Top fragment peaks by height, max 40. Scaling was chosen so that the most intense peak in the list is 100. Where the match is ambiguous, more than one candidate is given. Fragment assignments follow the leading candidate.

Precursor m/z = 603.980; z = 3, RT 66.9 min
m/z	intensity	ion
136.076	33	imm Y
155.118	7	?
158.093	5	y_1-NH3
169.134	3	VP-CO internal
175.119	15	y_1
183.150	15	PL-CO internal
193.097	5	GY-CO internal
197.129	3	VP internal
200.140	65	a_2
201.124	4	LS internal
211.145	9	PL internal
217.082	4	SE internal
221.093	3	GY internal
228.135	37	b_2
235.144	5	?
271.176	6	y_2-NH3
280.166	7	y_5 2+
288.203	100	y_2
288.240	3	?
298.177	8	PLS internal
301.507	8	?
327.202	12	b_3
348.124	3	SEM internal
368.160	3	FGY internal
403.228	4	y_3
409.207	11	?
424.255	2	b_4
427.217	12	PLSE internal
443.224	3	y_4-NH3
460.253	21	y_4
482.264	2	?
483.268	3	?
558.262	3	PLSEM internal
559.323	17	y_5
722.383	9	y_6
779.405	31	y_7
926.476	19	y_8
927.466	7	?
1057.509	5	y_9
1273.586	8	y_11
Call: [Carbamidomethyl]-GLVPLSEMFGYVGDLR
Confidence: 0.75
Lower-ranked matches: none close
Neutral mass: 1808.918 Da

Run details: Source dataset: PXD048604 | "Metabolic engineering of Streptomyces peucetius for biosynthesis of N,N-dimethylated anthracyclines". Source species: Streptomyces peucetius subsp. caesius. Proteolysis: trypsin. Instrument used: Q Exactive HF. Fragmentation used: HCD.